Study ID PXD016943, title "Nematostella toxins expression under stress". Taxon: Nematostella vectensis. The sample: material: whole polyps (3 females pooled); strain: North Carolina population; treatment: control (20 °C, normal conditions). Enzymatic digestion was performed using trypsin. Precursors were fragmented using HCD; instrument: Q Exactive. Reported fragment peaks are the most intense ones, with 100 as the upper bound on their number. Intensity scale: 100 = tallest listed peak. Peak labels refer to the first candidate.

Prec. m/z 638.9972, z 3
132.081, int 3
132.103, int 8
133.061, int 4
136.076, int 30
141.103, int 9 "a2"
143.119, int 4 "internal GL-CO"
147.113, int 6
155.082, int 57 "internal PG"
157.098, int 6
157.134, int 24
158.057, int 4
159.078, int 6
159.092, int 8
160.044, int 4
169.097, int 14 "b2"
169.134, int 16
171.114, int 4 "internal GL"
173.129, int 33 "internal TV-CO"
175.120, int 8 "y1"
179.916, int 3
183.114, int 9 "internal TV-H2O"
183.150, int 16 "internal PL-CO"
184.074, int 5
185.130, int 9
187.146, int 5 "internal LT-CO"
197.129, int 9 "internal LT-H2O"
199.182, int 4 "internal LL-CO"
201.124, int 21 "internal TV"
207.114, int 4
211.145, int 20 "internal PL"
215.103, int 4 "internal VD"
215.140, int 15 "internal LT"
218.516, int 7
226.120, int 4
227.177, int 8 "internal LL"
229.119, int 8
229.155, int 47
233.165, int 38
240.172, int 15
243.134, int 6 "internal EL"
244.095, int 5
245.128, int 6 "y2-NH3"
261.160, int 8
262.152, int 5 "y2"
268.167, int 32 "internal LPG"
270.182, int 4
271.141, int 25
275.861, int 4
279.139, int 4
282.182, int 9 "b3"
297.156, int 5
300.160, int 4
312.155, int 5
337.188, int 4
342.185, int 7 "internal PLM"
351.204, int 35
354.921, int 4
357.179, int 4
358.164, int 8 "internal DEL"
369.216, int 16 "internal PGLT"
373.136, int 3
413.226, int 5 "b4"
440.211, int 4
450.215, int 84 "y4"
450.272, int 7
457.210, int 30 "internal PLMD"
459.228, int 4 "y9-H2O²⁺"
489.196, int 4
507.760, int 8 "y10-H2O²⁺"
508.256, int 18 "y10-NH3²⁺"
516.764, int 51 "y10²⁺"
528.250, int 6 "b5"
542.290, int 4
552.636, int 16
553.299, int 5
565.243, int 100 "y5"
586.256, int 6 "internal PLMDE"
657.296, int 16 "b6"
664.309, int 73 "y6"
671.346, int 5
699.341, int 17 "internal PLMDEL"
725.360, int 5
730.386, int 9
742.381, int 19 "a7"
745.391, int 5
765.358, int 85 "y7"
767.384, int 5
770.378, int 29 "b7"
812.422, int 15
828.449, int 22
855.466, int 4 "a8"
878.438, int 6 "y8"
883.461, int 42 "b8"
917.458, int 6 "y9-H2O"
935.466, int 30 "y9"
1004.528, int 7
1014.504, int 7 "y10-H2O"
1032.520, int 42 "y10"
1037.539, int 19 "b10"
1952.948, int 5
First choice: APLMDELLPGLTVDGMSR
Confidence: 0.99
Runners-up: nothing close
Modified residues: none
Chemical formula: C82H139N21O27S2
Precursor mass error: +5.6 ppm
Bonds covered: 15 of 17
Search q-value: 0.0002
Taxon: Nematostella vectensis
Residues whose order the peaks leave open: A1-P2, G15-M16